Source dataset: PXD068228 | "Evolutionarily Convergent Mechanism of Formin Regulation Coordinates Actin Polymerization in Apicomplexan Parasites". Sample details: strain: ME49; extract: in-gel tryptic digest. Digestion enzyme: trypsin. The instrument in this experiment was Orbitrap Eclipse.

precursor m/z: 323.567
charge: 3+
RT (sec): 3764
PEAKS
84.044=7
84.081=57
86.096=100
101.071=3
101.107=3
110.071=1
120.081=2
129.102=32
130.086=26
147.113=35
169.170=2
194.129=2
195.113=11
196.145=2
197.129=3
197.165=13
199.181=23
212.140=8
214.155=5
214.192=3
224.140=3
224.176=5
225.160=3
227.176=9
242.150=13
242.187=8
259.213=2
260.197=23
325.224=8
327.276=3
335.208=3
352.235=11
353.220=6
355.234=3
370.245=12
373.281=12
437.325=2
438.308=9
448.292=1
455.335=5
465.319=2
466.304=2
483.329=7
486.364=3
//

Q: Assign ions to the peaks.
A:
- imm. Q-NH3, 84.04
- imm. K-NH3, 84.08
- imm. L/I, 86.10
- imm. Q, 101.07
- a1, 101.11
- y1-H2O, 129.10
- y1-NH3, 130.09
- y1, 147.11
- internal-LL-CO, 199.18
- internal-IQ-CO, 214.16
- a2, 214.19
- b2-H2O, 224.18
- b2-NH3, 225.16
- internal-LL, 227.18
- internal-IQ, 242.15
- b2, 242.19
- y2, 260.20
- b3-H2O, 352.24
- b3-NH3, 353.22
- internal-IQL, 355.23
- b3, 370.25
- y3, 373.28
- a4, 455.34
- b4-H2O, 465.32
- b4-NH3, 466.30
- b4, 483.33
- y4, 486.36

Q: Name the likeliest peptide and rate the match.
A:
* KIQLLLLK 99%

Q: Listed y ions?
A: y1, y2, y3 and y4.